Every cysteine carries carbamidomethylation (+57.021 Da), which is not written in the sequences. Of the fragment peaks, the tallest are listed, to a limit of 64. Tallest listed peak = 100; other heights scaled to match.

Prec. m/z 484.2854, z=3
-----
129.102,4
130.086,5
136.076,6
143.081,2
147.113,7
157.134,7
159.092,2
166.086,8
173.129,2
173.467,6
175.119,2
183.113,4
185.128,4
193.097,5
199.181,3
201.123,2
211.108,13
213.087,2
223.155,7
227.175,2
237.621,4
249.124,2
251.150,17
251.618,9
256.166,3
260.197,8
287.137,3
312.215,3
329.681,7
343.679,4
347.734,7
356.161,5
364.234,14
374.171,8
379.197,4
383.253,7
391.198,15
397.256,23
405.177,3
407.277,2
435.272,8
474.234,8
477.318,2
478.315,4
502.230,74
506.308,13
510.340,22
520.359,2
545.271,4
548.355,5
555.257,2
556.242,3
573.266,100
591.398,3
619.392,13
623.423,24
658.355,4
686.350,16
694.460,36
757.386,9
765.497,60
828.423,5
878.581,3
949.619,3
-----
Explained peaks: none made
Top hit: unidentified
Observed mass: 1449.834 Da

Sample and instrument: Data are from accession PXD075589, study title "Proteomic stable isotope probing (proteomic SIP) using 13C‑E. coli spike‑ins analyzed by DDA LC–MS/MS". Conditions of this sample: organism: mouse gut microbiome with Escherichia coli spike-in; material: feces peptides spiked with E. coli peptides; treatment: 13C-labeled E. coli peptide spike-in; dose: 2 atom% 13C. The digestion used trypsin. Recorded with HCD fragmentation (instrument: Orbitrap Fusion).